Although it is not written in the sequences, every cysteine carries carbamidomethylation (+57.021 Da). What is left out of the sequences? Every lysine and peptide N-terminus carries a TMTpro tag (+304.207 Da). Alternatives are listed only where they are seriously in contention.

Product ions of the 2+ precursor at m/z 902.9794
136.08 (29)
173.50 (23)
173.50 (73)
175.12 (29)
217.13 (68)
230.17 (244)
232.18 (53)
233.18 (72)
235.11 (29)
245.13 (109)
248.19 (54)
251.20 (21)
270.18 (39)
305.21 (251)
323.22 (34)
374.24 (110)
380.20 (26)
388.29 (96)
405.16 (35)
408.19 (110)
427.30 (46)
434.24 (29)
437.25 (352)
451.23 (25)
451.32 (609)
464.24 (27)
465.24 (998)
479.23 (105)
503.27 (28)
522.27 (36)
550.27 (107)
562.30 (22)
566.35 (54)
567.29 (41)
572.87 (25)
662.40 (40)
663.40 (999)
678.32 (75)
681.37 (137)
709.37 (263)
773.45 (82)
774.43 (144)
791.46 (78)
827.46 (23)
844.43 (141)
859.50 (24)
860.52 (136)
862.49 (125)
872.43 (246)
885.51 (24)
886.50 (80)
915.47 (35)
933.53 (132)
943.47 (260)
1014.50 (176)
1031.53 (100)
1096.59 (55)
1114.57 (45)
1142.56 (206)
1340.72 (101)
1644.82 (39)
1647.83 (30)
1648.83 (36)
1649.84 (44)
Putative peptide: CPFYAAQPDK, probability 0.99
Mods: only the fixed ones | Formula: C70[13C]14H127N15[15N]4O22S | Calculated mass: 1803.9475 Da | Precursor error: -1.8 ppm | Intensity explained: 78% | Bonds covered: 9 of 9 | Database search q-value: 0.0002 | Protein match: Heme oxygenase 2 (Hmox2, P23711) | Measured neutral mass: 1803.944 Da | Stretches of unproven order: none
Marked peaks: 136.08: imm. Y, 217.13: internal PF-CO, 235.11: internal YA, 245.13: internal PF, 305.21: tag ion, 408.19: internal PFY, 437.25: a1, 451.32: y1, 465.24: b1, 479.23: internal PFYA, 550.27: internal PFYAA, 562.30: b2, 566.35: y2, 663.40: y3, 678.32: internal PFYAAQ, 681.37: a3, 709.37: b3, 773.45: y4-H2O, 774.43: y4-NH3, 791.46: y4, 844.43: a4, 862.49: y5, 872.43: b4, 915.47: a5, 933.53: y6, 943.47: b5, 1014.50: b6, 1096.59: y7, 1114.57: a7, 1142.56: b7, 1340.72: y9

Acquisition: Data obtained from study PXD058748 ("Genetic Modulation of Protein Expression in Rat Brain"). Sample source (organism): Rattus norvegicus. Experimental condition: material: whole brain. Proteins were digested with trypsin. The instrument was Orbitrap Fusion, and the fragmentation method was HCD.